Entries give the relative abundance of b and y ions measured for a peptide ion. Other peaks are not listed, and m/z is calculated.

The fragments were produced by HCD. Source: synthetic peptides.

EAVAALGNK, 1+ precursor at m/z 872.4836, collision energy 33
147.113(13) y1;
201.087(39) b2;
261.156(35) y2;
300.155(49) b3;
318.177(96) y3;
371.193(63) b4;
431.261(100) y4;
442.230(81) b5;
502.298(70) y5;
555.314(18) b6;
573.336(54) y6;
612.335(10) b7;
672.404(18) y7;
726.378(3) b8;
743.441(5) y8

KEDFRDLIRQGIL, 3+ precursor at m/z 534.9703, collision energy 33
132.102(44) y1;
245.186(10) y2;
258.145(2) b2;
373.172(9) b3;
396.188(2) b6++;
542.335(1) y9++;
586.367(4) y5;
615.870(100) y10++;
651.352(1) b10++;
673.383(40) y11++;
679.862(8) b11++;
699.451(3) y6;
736.404(6) b12++;
737.904(99) y12++;
812.535(5) y7;
927.562(3) y8

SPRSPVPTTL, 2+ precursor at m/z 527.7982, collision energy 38
132.102(13) y1;
185.092(6) b2;
233.150(27) y2;
263.143(6) b5++;
312.677(2) b6++;
334.197(2) y3;
341.193(7) b3;
361.203(3) b7++;
428.225(8) b4;
431.250(9) y4;
525.278(4) b5;
624.346(100) b6;
822.447(9) b8;
923.495(2) b9

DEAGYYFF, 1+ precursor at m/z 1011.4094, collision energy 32
166.086(6) y1;
245.077(56) b2;
313.155(37) y2;
316.114(56) b3;
373.135(100) b4;
536.199(41) b5;
699.262(8) b6